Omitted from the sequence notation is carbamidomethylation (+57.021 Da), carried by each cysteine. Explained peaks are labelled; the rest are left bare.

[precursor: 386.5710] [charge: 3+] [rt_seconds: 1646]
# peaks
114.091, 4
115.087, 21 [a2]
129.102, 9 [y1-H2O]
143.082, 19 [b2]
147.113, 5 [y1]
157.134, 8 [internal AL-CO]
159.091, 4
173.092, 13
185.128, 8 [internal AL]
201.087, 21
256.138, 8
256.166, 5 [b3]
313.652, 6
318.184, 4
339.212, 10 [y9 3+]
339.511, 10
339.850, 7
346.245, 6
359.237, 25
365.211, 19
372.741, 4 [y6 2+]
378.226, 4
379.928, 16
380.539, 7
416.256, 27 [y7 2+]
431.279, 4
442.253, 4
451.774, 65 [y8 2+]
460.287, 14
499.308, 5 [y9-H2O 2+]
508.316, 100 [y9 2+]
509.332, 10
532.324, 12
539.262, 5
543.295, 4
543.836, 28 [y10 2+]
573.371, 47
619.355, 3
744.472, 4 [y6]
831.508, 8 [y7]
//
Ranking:
- AALASSLIRQK (very strong)
Formula: C50H92N16O15
Theoretical neutral mass: 1156.6928 Da
Mass error: -1.4 ppm
Backbone bonds with an ion: 6 of 10
Neutral mass: 1156.691 Da

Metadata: Tandem mass spectra were obtained by HCD. Sample: chemically synthesised peptides.